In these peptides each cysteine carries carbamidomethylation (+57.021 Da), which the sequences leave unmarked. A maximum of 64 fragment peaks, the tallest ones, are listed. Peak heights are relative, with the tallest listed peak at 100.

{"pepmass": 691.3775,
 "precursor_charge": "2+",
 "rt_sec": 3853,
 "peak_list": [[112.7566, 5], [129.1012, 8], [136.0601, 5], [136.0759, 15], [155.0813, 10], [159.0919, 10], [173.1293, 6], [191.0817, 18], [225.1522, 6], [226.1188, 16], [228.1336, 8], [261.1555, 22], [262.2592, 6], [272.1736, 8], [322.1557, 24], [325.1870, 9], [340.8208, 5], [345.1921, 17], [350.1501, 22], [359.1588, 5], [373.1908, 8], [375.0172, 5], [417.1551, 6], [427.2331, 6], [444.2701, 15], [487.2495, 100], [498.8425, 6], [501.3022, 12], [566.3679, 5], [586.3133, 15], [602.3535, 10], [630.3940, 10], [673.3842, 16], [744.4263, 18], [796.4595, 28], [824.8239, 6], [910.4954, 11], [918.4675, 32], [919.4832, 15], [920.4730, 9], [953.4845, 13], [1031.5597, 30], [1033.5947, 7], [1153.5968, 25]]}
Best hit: GPAFVNPLVPENK (confidence 0.99)
Matched intensity: 39%
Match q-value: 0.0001
Source protein: Acyl-CoA thioesterase 9 (Acot9, F7ETS0)
Taxon: Rattus norvegicus
Observed mass: 1380.740 Da
Order not shown by the fragments: G1-P2, P7-L8, P10-E11, N12-K13
Marked peaks: 487.2495 [y4], 796.4595 [y7], 261.1555 [y2], 345.1921 [a4], 226.1188 [b3], 586.3133 [y5], 910.4954 [y8], 155.0813 [b2], 325.1870 [NPL internal], 129.1012 [y1-H2O], 373.1908 [b4]

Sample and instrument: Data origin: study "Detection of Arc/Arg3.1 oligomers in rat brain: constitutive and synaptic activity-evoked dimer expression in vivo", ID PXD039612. The biological material was derived from Rattus norvegicus. Protein cleavage by trypsin. Spectra from Orbitrap Exploris 480, fragmentation method HCD.